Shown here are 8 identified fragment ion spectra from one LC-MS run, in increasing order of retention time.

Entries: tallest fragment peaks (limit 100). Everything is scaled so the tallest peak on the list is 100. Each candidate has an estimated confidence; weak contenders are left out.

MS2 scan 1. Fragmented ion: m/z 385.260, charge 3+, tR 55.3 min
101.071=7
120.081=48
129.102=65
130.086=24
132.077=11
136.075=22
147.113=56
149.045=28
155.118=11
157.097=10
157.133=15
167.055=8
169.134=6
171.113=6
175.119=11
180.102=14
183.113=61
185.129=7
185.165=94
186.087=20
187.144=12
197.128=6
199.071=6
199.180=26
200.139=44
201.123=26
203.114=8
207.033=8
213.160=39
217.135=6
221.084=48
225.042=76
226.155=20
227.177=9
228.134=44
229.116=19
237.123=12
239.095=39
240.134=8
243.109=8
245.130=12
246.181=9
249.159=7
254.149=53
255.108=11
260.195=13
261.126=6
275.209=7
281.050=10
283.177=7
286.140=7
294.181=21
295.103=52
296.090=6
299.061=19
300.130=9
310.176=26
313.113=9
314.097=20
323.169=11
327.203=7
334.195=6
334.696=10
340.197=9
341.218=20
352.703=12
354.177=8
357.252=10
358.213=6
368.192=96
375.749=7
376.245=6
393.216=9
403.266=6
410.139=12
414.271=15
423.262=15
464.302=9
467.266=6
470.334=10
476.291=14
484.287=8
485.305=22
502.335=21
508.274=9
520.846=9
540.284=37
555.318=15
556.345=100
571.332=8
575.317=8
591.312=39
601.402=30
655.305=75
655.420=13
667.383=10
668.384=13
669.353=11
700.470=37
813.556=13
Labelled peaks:
101.071  immonium Q
129.102  y1-H2O
130.086  y1-NH3
147.113  y1
199.180  a2
227.177  b2
275.209  y2
341.218  b3
403.266  y3
464.302  y8(2+)
485.305  y4-NH3
502.335  y4
520.846  y9(2+)
601.402  y5
700.470  y6
813.556  y7
Candidate peptides:
#1 ILNIVVVQKK | very likely
Modified residues: none | Formula: C54H100N14O13 | Theoretical neutral mass: 1152.7594 Da | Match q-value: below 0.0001 | Precursor neutral mass: 1152.758 Da

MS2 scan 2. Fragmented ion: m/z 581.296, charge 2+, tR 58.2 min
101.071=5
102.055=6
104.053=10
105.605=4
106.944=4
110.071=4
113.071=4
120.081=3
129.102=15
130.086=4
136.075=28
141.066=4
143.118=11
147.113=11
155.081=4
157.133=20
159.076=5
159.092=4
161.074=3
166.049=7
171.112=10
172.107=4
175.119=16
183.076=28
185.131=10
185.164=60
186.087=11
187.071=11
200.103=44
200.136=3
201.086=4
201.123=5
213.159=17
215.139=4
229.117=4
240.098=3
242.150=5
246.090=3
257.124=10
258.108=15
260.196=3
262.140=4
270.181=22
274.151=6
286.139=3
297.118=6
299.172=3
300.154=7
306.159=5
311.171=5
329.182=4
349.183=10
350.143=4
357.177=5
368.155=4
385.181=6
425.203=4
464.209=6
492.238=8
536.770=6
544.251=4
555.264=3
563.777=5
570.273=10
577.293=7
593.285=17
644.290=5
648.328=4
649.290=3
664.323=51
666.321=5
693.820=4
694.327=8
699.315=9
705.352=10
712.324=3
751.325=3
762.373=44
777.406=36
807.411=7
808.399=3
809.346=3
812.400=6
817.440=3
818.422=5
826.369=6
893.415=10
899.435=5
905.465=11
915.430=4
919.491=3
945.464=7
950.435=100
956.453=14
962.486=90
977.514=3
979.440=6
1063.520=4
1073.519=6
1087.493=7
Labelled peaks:
101.071  immonium Q
104.053  immonium M
159.092  immonium W
172.107  a2
175.119  y1
183.076  b2-NH3
200.103  b2
240.098  b3-NH3
257.124  b3
299.172  int. GQI
306.159  y2
368.155  b4-NH3
385.181  b4
492.238  y3
536.770  y9-H2O(2+)
593.285  y4
664.323  y5
777.406  y6
905.465  y7
945.464  y8-NH3
962.486  y8
1073.519  y9-NH3
Candidate peptides:
#1 AQGQIATWMR | near certain
Modified residues: none | Formula: C50H80N16O14S | Theoretical neutral mass: 1160.5761 Da | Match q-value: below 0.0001 | Precursor neutral mass: 1160.577 Da
Likely also present: VIGMGGALDSSR (2+, m/z 581.80): b2 213.159, b3 270.181, y3 349.183, y4 464.209, y5 577.293, y6 648.328, y7 705.352, y8 762.373, y9 893.415, y10 950.435, y11 1063.520

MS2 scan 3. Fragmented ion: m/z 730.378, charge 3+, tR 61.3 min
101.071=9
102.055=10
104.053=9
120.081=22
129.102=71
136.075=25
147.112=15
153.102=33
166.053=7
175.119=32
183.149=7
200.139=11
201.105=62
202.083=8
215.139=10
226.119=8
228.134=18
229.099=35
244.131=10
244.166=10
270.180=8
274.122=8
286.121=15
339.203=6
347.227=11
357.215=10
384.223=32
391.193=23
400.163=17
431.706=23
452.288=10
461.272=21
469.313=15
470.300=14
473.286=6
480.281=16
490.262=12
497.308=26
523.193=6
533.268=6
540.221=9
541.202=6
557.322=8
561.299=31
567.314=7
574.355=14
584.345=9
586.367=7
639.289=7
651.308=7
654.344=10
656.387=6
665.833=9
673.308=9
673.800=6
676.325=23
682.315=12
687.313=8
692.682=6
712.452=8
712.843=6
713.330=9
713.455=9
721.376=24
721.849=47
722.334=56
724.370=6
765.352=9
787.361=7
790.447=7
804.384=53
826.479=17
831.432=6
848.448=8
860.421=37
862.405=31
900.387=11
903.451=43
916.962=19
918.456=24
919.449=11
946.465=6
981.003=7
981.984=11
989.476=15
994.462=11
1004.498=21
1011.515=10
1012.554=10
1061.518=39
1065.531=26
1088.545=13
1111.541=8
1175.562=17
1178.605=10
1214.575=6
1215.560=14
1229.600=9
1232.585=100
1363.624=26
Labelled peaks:
101.071  immonium Q
120.081  immonium F
129.102  y1-H2O
136.075  immonium Y
147.112  y1
339.203  b3-H2O
357.215  b3
452.288  b4-H2O
470.300  b4
533.268  y9(2+)
557.322  b5
654.344  y16(3+)
692.682  y17(3+)
724.370  precursor-H2O(3+)
831.432  y7
848.448  b7
860.421  y14(2+)
916.962  y15(2+)
918.456  y8
981.003  y16(2+)
1011.515  b8
1065.531  y9
1178.605  y10
Candidate peptides:
#1 LDKISYQYIFSDKNNNVK | near certain
Modified residues: none | Formula: C99H153N25O31 | Theoretical neutral mass: 2188.1164 Da | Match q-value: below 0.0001 | Precursor neutral mass: 2188.112 Da

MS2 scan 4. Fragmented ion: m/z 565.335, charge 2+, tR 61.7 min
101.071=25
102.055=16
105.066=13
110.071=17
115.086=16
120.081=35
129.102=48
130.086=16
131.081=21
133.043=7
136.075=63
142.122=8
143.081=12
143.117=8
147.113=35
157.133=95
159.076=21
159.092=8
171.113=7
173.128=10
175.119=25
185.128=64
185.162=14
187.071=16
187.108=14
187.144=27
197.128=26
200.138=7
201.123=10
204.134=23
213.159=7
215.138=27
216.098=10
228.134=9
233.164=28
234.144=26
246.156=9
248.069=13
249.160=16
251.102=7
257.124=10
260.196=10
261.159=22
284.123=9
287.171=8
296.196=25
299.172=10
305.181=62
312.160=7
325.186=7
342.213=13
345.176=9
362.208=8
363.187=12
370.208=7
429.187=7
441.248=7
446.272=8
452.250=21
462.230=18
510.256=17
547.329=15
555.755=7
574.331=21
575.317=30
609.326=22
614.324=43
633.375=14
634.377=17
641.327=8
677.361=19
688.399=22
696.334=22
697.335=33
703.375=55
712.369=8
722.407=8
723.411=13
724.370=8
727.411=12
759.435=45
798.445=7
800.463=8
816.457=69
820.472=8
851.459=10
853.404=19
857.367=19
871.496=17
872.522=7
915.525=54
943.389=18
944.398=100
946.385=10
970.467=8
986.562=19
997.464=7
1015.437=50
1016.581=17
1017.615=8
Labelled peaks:
101.071  immonium Q
102.055  immonium E
175.119  y1
187.144  a2
197.128  b2-H2O
215.138  b2
246.156  y2
296.196  b3-H2O
342.213  y3-NH3
446.272  y4
574.331  y5
703.375  y6
798.445  y7-H2O
816.457  y7
915.525  y8
1016.581  y9
Candidate peptides:
#1 ITVLEQSLAR | near certain
Modified residues: none | Formula: C49H88N14O16 | Theoretical neutral mass: 1128.6503 Da | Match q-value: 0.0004 | Precursor neutral mass: 1128.655 Da
Likely also present: AAGGLAIIGTER (2+, m/z 564.82): b2 143.081, b4 257.124, b5 370.208, b6 441.248, y4 462.230, y5 575.317, y6 688.399, y7 759.435, y8 872.522, y10 986.562

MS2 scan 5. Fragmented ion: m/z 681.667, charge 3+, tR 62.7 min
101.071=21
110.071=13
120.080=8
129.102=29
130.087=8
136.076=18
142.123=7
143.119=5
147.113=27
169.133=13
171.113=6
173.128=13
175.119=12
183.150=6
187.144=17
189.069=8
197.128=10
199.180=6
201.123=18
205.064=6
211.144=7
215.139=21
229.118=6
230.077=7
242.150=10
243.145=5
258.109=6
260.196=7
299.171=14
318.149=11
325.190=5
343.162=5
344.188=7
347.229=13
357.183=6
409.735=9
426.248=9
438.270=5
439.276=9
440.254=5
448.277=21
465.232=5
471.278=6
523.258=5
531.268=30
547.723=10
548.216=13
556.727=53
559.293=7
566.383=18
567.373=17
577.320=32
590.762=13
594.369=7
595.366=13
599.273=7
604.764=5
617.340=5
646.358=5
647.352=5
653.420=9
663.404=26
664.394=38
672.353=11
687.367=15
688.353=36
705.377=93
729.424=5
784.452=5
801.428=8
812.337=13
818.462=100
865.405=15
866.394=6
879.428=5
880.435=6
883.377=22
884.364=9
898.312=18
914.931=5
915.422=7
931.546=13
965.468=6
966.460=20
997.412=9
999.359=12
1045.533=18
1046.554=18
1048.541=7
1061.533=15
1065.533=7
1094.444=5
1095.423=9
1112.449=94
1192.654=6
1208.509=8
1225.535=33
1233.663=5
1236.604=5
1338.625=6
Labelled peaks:
101.071  immonium Q
110.071  immonium H
129.102  y1-H2O
130.087  y1-NH3
147.113  y1
173.128  int. SL-CO
187.144  a2
197.128  b2-H2O
201.123  int. SL
215.139  b2
229.118  int. DL
230.077  int. ND
242.150  int. LQ
258.109  int. QE
260.196  y2
343.162  int. NDL
344.188  y6-H2O(2+)
347.229  y3
409.735  y7(2+)
448.277  y4
547.723  b10-H2O(2+)
548.216  b10-NH3(2+)
556.727  b10(2+)
577.320  y5
604.764  b11-NH3(2+)
687.367  y6-H2O
688.353  y6-NH3
705.377  y6
801.428  y7-NH3
812.337  b7
818.462  y7
883.377  b8
914.931  y16(2+)
931.546  y8
997.412  b9
1094.444  b10-H2O
1095.423  b10-NH3
1112.449  b10
1208.509  b11-NH3
1225.535  b11
1338.625  b12
Candidate peptides:
#1 LTSDHEEANDLLQETSLK | near certain
Modified residues: none | Formula: C85H139N23O35 | Theoretical neutral mass: 2041.9804 Da | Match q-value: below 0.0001 | Precursor neutral mass: 2041.979 Da

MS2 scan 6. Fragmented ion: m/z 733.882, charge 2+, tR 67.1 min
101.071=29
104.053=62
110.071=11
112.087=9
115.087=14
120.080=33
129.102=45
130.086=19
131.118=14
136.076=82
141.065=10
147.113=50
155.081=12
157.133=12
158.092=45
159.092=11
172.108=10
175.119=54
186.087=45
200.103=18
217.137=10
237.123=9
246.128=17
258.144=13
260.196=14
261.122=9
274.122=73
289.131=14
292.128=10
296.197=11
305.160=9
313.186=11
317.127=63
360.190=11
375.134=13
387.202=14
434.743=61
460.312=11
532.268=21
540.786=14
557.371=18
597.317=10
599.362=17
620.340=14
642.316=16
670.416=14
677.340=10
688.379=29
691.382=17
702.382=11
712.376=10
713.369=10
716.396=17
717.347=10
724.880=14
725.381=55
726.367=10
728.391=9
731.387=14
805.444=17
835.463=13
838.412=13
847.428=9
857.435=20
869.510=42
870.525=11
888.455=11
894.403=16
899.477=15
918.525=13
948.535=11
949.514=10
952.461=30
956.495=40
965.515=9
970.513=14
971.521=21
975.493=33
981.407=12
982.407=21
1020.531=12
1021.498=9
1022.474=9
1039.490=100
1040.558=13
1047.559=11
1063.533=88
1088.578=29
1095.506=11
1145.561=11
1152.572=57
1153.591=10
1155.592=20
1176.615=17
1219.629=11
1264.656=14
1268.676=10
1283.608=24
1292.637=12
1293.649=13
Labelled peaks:
101.071  immonium Q
112.087  immonium R-NH3
120.080  immonium F
136.076  immonium Y
158.092  y1-NH3
175.119  y1
246.128  a2
274.122  b2
305.160  y2-NH3
387.202  b3
434.743  y6(2+)
532.268  y8-NH3(2+)
540.786  y8(2+)
597.317  y9(2+)
677.340  y10(2+)
712.376  y5
724.880  precursor-H2O(2+)
725.381  precursor-NH3(2+)
1063.533  y8-NH3
1145.561  b9
1176.615  y9-NH3
1292.637  b10
1293.649  b10+i
Candidate peptides:
#1 LC(cam)IPDRVYQFR | near certain
Modified residues: carbamidomethylation on C2 | Formula: C66H103N19O17S | Theoretical neutral mass: 1465.7500 Da | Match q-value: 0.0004 | Precursor neutral mass: 1465.749 Da
Likely also present: NAMLSNM(ox)AC(cam)SLIK (2+, m/z 734.85): y1 147.113, b2 186.087, y2 260.196, b3 317.127, y4 460.312, y5 620.340, y6 691.382, y7 838.412, y8 952.461, y9 1039.490, y10 1152.572, y11 1283.608

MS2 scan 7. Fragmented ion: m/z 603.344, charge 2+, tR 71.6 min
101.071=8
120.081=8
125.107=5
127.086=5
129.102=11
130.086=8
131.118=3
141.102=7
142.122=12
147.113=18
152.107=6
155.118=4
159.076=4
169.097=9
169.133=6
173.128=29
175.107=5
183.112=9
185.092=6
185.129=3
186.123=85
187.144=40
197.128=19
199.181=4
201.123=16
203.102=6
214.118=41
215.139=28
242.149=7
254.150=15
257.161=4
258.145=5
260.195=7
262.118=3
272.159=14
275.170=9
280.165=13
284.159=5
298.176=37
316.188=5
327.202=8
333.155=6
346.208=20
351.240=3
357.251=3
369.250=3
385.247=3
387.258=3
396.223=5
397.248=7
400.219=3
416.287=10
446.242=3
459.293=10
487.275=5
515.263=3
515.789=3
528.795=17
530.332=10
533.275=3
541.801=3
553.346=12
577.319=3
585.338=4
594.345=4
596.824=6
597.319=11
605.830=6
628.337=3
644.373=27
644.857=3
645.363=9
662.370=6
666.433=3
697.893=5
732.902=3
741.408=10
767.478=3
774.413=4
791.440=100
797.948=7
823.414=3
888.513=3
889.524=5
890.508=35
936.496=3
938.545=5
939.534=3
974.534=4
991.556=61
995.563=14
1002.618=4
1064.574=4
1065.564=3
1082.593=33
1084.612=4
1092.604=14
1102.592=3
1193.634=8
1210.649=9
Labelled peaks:
101.071  immonium Q
120.081  immonium F
129.102  y1-H2O
130.086  y1-NH3
147.113  y1
173.128  int. TV-CO
175.107  int. TT-CO
183.112  int. TV-H2O
185.092  int. TT-H2O
185.129  int. AL
187.144  a2
197.128  b2-H2O
201.123  int. TV
203.102  int. TT
215.139  b2
257.161  y2-H2O
258.145  y2-NH3
262.118  int. FN
275.170  y2
298.176  b3-H2O
316.188  b3
333.155  int. FNA
346.208  y3
396.223  y7(2+)
397.248  b4-H2O
446.242  int. FNAL
459.293  y4
487.275  y9-H2O(2+)
530.332  y5
594.345  precursor-H2O(2+)
644.373  y6
774.413  y7-NH3
791.440  y7
890.508  y8
974.534  y9-NH3
991.556  y9
1092.604  y10
Candidate peptides:
#1 LTTVFNALAQK | near certain
Modified residues: none | Formula: C55H92N14O16 | Theoretical neutral mass: 1204.6816 Da | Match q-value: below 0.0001 | Precursor neutral mass: 1204.673 Da
Likely also present: NVISALQSGGNTLHGVLK (3+, m/z 603.34): b2 214.118, y2 260.195, b3 327.202, y4 416.287, y5 553.346, y6 666.433, y7 767.478, y9 938.545, y10 995.563, y11 1082.593, y12 1210.649

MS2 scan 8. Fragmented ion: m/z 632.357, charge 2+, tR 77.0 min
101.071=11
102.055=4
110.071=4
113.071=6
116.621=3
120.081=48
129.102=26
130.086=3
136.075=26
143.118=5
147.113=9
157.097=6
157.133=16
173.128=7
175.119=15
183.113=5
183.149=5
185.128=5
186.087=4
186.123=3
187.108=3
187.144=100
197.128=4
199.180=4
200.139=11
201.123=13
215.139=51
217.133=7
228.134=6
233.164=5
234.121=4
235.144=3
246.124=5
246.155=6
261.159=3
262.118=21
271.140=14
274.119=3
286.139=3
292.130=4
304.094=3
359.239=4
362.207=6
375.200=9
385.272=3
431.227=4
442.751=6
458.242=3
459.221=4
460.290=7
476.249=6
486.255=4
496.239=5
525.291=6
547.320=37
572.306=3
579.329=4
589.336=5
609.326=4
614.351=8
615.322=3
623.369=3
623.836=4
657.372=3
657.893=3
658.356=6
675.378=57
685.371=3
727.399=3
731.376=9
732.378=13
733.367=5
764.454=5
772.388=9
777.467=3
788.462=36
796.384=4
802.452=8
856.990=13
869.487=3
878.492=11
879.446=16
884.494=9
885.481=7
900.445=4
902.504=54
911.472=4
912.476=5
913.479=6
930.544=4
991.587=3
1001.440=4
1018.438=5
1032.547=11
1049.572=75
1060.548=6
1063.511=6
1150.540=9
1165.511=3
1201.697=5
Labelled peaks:
101.071  immonium Q
120.081  immonium F
157.133  int. IA-CO
175.119  y1
185.128  int. IA
187.144  a2
197.128  b2-H2O
200.139  int. NL-CO
215.139  b2
228.134  int. NL
233.164  int. LF-CO
246.155  y2
261.159  int. LF
262.118  int. FN
359.239  y3
362.207  b3
375.200  int. LFN
442.751  y8-H2O(2+)
458.242  b4-H2O
459.221  b4-NH3
460.290  y4
476.249  b4
525.291  y9(2+)
547.320  y5
572.306  b5-NH3
589.336  b5
657.372  y6-H2O
658.356  y6-NH3
675.378  y6
788.462  y7
884.494  y8-H2O
885.481  y8-NH3
902.504  y8
1032.547  y9-NH3
1049.572  y9
Candidate peptides:
#1 TLFNLQSTIAR | near certain
Modified residues: none | Formula: C56H94N16O17 | Theoretical neutral mass: 1262.6983 Da | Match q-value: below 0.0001 | Precursor neutral mass: 1262.699 Da

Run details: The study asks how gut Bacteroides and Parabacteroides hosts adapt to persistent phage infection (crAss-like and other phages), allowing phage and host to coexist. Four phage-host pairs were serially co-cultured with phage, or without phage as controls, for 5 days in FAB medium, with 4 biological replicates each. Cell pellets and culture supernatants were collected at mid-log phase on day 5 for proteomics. Protein digestion was performed with trypsin. How were the spectra acquired? On Orbitrap Exploris 480, using HCD.